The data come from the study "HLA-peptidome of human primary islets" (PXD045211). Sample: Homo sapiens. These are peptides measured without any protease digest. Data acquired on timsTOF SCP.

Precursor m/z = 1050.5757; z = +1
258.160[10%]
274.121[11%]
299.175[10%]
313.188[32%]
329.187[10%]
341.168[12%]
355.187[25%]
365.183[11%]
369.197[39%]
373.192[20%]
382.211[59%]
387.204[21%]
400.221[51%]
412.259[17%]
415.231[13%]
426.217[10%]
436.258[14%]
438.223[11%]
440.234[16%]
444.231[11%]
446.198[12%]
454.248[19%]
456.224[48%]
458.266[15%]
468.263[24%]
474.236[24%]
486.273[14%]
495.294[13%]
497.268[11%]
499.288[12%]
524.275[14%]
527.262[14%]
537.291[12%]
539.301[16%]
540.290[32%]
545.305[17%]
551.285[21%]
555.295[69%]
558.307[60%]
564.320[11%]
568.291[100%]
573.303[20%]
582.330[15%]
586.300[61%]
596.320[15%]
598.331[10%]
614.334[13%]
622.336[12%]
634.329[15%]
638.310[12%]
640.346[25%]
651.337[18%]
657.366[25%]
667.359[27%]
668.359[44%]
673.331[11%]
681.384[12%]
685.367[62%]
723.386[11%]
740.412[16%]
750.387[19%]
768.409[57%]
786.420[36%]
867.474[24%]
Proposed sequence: AQISWVTVF (confident, 99%)
Mods: none | Matched intensity: 47% | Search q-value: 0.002 | From protein: Very-long-chain enoyl-CoA reductase (TECR, Q9NZ01) | Residues: 83-91 | Measured neutral mass: 1049.568 Da | Order not fixed by the main ion series: A1-I3, V8-F9
Fragment ions: 313.188 -> b(3), 400.221 -> b(4), 586.300 -> b(5), 685.367 -> b(6), 786.420 -> b(7), 382.211 -> b(4)-H2O, 568.291 -> b(5)-H2O, 667.359 -> b(6)-H2O, 768.409 -> b(7)-H2O, 867.474 -> b(8)-H2O, 558.307 -> a(5), 657.366 -> a(6), 329.187 -> int. QIS, 369.197 -> int. ISW-H2O, 373.192 -> int. SWV, 387.204 -> int. ISW, 474.236 -> int. SWVT, 486.273 -> int. ISWV